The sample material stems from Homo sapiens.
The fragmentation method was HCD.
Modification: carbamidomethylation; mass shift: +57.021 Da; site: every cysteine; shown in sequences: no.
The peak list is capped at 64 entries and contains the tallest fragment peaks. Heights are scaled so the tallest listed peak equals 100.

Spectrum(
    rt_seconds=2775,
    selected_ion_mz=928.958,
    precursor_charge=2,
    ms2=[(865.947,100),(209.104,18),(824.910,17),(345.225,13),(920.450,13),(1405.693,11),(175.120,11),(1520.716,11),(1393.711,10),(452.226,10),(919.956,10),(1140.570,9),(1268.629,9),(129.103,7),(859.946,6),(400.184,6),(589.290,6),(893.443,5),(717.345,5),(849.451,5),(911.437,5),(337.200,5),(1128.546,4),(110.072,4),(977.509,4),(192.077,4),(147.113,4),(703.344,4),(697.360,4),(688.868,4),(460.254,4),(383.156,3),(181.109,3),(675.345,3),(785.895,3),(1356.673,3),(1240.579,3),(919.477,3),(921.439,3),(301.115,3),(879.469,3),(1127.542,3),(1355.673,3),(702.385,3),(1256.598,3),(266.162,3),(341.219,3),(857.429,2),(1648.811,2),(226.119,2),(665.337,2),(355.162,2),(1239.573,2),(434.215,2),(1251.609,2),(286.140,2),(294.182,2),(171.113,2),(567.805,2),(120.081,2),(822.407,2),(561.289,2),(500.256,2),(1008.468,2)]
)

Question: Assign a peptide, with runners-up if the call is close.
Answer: AHKDHQYQFLEDAVR
Match probability: 0.99

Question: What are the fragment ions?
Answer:
- 209.104: b2
- 824.910: y13 2+
- 345.225: y3
- 920.450: parent-NH3 2+
- 1405.693: y11
- 175.120: y1
- 1520.716: y12
- 452.226: b4
- 919.956: parent-H2O 2+
- 1140.570: y9
- 1268.629: b10
- 589.290: b5
- 893.443: y14 2+
- 717.345: b6
- 849.451: y7
- 337.200: b3
- 110.072: immonium H
- 977.509: y8
- 703.344: y11 2+
- 460.254: y4
- 181.109: a2
- 702.385: y6
- 266.162: int. HK
- 1648.811: y13
- 434.215: b4-H2O
- 286.140: int. DAV
- 171.113: int. AV
- 120.081: immonium F
- 561.289: a5
- 1008.468: b8